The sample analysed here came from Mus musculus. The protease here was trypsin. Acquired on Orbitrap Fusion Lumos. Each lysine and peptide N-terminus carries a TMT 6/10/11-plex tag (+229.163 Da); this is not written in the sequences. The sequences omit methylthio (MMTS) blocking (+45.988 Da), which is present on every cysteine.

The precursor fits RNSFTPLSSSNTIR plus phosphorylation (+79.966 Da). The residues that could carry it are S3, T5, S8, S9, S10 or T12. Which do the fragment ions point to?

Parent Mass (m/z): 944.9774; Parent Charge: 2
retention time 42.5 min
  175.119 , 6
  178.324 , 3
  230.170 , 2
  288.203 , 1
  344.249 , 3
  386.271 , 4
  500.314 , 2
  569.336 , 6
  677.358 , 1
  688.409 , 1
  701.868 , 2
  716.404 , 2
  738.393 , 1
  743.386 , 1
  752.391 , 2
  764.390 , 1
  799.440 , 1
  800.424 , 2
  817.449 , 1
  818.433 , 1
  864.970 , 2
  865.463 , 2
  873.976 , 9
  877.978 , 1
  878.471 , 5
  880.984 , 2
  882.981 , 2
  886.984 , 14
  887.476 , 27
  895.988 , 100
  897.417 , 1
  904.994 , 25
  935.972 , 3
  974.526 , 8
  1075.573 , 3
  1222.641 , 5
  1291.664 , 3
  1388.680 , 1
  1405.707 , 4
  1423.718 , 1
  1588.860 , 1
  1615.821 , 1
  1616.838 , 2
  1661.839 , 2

Placement on S3 fits y10 at 1075.573 and y11 at 1222.641; placement on T5 does not. Localization to S3 is in line with y9 at 974.526, y10 at 1075.573 and y11 at 1222.641; localization to S8 is not. A fit to y9 at 974.526, y10 at 1075.573 and y11 at 1222.641 is obtained with S3 and not with S9. S3 carries the modification: RNS[Phospho]FTPLSSSNTIR.

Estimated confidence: very strong
Labelled peaks:
- y1, 175.119
- tag ion, 230.170
- y2, 288.203
- b1, 386.271
- b2, 500.314
- b3-H3PO4, 569.336
- y6, 677.358
- b11-H3PO4 2+, 701.868
- b4-H3PO4, 716.404
- b12-H3PO4 2+, 752.391
- y7, 764.390
- b5-H3PO4, 817.449
- precursor-H3PO4 2+, 895.988
- b5-H2O, 897.417
- precursor-H2O 2+, 935.972
- y9, 974.526
- y10, 1075.573
- y11, 1222.641
- y12-H3PO4, 1291.664
- y13-H3PO4, 1405.707